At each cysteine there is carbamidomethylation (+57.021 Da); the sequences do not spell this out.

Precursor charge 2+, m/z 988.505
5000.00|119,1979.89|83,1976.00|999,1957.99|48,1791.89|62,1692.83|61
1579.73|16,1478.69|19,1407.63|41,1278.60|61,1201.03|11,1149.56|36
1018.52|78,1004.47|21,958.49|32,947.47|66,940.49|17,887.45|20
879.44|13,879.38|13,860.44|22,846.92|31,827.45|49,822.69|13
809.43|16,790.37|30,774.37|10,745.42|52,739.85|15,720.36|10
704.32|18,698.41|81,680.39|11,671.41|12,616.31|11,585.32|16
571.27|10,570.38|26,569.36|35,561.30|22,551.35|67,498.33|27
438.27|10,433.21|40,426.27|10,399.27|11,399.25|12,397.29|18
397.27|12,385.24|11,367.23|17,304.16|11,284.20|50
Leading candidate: LAVLTAEEMASDALKEER, probability 99%
Mods: none | Calculated mass: 1974.9932 Da | Intensity explained: 81% | Bond coverage: 14 of 17 | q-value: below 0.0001 | Measured neutral mass: 1974.995 Da | Order not shown by the fragments: L1-A2, A13-L14, E17-R18
Peak annotations:
- 284.20: b3
- 304.16: y2
- 385.24: int(AVLT)
- 397.29: b4
- 433.21: y3
- 498.33: b5
- 551.35: b6-H2O
- 561.30: y4
- 569.36: b6
- 680.39: b7-H2O
- 698.41: b7
- 704.32: y12^2+
- 739.85: y13^2+
- 745.42: y6
- 790.37: y14^2+
- 809.43: b8-H2O
- 827.45: b8
- 846.92: y15^2+
- 860.44: y7
- 887.45: y16-H2O^2+
- 940.49: b9-H2O
- 947.47: y8
- 958.49: b9
- 1018.52: y9
- 1149.56: y10
- 1278.60: y11
- 1407.63: y12
- 1478.69: y13
- 1579.73: y14
- 1692.83: y15
- 1791.89: y16
- 1976.00: precursor

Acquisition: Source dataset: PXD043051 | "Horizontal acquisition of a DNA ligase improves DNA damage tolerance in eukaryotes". Organism of origin: Adineta vaga. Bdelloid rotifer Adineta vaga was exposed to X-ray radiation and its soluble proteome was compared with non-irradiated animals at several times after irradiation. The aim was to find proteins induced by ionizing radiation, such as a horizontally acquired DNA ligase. Sample details: material: whole animal soluble protein extract. Proteins were digested with trypsin. Data acquired on timsTOF Pro.